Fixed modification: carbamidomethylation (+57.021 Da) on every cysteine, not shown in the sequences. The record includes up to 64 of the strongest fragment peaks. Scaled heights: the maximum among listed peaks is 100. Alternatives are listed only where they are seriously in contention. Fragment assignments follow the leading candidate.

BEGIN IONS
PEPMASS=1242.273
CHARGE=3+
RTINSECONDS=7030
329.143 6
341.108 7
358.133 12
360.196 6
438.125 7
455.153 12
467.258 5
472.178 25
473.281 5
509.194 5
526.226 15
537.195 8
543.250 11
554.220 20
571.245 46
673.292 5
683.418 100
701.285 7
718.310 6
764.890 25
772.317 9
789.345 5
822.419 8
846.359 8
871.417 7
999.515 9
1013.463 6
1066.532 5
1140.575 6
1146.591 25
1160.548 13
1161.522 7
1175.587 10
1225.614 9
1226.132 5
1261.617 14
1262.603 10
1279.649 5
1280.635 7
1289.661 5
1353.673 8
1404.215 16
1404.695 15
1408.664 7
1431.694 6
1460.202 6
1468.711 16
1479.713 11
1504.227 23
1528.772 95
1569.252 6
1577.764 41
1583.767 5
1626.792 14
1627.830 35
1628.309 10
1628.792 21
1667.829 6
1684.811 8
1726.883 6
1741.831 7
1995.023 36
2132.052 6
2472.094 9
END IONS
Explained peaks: 360.196 -> y3+; 473.281 -> y4+; 683.418 -> y6+; 999.515 -> y9+; 1146.591 -> y10+; 1261.617 -> y11+; 1431.694 -> y13+; 1528.772 -> y14+; 764.890 -> y14++; 1627.830 -> y15+; 1726.883 -> y16+; 1995.023 -> y19+; 2132.052 -> y20+; 1066.532 -> y20++; 1175.587 -> y22++; 1353.673 -> y25++; 1404.215 -> y26++; 1468.711 -> y27++; 1504.227 -> y28++; 1577.764 -> y29++; 1741.831 -> y32++; 358.133 -> b3+; 472.178 -> b4+; 571.245 -> b5+; 718.310 -> b6+; 789.345 -> b7+; 1626.792 -> b30++; 1280.635 -> y24-NH3++; 1460.202 -> y27-NH3++; 1569.252 -> y29-NH3++; 341.108 -> b3-NH3+; 455.153 -> b4-NH3+; 554.220 -> b5-NH3+; 701.285 -> b6-NH3+; 772.317 -> b7-NH3+; 543.250 -> a5+; 329.143 -> int DNV; 467.258 -> int PGNVV
What it could be:
1. NQDNVFAETEQVAFHPGNVVPGIDFSNDPLLQGR, probability 99%
PTMs: none
Elemental formula: C164H246N46O54
Share of listed intensity explained: 76%
Bonds covered: 21 of 33
From protein: Catalase (BATR1942_17545, A0ABM5M350)
Protein positions: 329-362

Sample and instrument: The sample was obtained from Bacillus atrophaeus ATCC 9372. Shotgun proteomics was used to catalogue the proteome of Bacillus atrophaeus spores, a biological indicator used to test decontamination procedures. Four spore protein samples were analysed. Recorded for this sample: strain: ATCC 9372; material: spores; extract: SDS-PAGE single band, trypsin digest. The proteins were cleaved with trypsin. The instrument in this experiment was Q Exactive HF.